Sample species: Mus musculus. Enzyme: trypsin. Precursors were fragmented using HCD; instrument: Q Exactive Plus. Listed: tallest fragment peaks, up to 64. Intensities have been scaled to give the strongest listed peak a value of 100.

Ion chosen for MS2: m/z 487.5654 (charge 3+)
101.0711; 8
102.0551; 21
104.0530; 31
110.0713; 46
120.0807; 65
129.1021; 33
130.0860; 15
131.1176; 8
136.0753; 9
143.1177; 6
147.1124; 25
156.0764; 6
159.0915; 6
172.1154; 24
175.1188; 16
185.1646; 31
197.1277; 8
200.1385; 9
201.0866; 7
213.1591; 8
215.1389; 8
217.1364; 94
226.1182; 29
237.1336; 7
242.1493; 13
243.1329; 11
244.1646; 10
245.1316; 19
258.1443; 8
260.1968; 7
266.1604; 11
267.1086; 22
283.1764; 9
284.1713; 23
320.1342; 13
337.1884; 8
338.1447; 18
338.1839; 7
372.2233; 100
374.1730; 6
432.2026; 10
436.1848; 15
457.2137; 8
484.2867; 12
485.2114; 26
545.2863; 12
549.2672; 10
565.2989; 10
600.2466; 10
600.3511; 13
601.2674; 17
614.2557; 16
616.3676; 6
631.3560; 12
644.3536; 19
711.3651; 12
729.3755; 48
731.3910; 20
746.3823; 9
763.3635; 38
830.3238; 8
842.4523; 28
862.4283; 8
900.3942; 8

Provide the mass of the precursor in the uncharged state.
The value is 1459.674 Da, the product of (m/z − 1.00728) and 3.

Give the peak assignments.
  147.1124 y1
  284.1713 y2
  484.2867 y4
  631.3560 y5
  746.3823 y6
  267.1086 b2
  338.1447 b3
  485.2114 b4
  614.2557 b5
  830.3238 b7
  129.1021 y1-H2O
  130.0860 y1-NH3
  266.1604 y2-H2O
  320.1342 b3-H2O
  338.1839 int(TVH)
  102.0551 immonium E
  110.0713 immonium H
  120.0807 immonium F

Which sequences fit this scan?
HEAFETDFTVHK, 99%

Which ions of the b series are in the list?
b2, b3, b4, b5 and b7.

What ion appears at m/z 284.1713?
The annotation at m/z 284.1713 is y2, which stands for the last 2 residues (HK), charge 1+.

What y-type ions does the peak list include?
y1, y2, y4, y5 and y6.